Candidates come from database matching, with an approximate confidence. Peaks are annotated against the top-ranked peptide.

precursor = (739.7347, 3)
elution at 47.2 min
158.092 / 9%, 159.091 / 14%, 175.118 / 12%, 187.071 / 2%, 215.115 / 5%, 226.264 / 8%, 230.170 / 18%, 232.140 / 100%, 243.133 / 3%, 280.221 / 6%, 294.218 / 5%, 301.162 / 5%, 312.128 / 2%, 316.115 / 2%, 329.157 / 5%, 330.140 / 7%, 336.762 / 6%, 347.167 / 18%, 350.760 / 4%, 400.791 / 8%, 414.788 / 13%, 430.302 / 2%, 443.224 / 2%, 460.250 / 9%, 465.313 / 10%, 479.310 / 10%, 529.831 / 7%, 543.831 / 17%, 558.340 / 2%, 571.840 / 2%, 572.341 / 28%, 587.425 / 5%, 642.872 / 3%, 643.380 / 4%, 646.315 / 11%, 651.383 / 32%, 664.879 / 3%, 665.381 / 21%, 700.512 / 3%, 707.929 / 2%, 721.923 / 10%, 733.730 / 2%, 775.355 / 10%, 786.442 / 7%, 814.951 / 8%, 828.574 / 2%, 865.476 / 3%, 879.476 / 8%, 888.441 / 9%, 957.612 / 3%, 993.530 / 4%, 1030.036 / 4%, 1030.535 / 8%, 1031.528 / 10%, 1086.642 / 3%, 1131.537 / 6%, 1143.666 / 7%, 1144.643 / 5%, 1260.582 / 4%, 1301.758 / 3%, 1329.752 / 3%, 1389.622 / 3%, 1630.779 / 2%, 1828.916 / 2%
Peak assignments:
175.118	y1
232.140	y2
347.167	y3
460.250	y4
646.315	y6
775.355	y7
888.441	y8
1131.537	y10
1260.582	y11
1389.622	y12
1630.779	y14
587.425	b1
294.218	b1 2+
700.512	b2
350.760	b2 2+
828.574	b3
414.788	b3 2+
957.612	b4
479.310	b4 2+
543.831	b5 2+
1143.666	b6
572.341	b6 2+
1329.752	b7
665.381	b7 2+
721.923	b8 2+
786.442	b9 2+
814.951	b10 2+
879.476	b11 2+
993.530	b13 2+
158.092	y1-NH3
215.115	y2-NH3
329.157	y3-H2O
330.140	y3-NH3
443.224	y4-NH3
1301.758	a7
733.730	parent-H2O 3+
187.071	internal EG
243.133	internal LE
316.115	internal EEG
159.091	Imm-W
230.170	intact tag
Peptide call: [TMT6plex]-K[TMT6plex]LQEEGWLEGELN[Deamidated]GR
How sure: high
Theoretical neutral mass: 2216.1843 Da
Error: -0.9 ppm
Share of listed intensity explained: 75%
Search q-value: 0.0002
Taxon: Homo sapiens
Precursor neutral mass: 2216.182 Da
Order taken from the database: none

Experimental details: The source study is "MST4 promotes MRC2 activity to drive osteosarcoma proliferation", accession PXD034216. The specimen is from Homo sapiens. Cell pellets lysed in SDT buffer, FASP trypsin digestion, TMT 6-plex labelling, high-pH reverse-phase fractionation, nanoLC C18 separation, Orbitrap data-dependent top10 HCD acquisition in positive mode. Experimental condition: strain: SaOS-2; material: osteosarcoma cells; tmt mix: MST4 overexpression and empty vector control, three replicates each. The digest was prepared with trypsin. The measurements used Orbitrap Fusion as the mass spectrometer and HCD for fragmentation.